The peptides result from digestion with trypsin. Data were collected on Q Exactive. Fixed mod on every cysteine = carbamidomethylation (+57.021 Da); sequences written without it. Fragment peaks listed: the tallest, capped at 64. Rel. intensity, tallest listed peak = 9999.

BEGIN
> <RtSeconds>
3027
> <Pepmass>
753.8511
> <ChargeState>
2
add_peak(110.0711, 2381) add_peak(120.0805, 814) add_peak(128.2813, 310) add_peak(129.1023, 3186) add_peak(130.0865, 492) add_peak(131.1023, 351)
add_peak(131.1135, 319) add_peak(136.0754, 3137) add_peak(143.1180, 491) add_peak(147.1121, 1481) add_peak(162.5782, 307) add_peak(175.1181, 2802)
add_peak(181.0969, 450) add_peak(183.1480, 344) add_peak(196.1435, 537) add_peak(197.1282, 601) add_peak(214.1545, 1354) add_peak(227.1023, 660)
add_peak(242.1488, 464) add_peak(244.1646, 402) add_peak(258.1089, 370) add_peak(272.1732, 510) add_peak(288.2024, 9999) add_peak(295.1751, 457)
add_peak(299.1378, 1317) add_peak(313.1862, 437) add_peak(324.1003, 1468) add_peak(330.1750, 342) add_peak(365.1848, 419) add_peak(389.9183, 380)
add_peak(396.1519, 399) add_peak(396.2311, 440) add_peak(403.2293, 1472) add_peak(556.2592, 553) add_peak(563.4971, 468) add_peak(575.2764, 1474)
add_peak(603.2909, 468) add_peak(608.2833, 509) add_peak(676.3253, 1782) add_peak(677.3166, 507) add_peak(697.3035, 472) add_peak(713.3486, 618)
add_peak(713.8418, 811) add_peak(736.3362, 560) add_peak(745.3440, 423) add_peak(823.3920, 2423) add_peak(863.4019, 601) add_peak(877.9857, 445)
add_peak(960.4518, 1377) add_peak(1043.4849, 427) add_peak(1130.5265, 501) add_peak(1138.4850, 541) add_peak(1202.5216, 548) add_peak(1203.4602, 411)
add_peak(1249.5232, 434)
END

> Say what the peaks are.
175.1181 is y1, 288.2024 is y2, 403.2293 is y3, 575.2764 is y5, 676.3253 is y6, 823.3920 is y7, 960.4518 is y8, 242.1488 is b2, 313.1862 is b3, 1043.4849 is y9-CH4SO, 1130.5265 is y10-CH4SO, 295.1751 is b3-H2O, 214.1545 is a2, 745.3440 is precursor-NH3++, 110.0711 is immonium H, 120.0805 is immonium F

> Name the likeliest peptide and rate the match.
QLASM[Oxidation]HFTGDDIR (99%)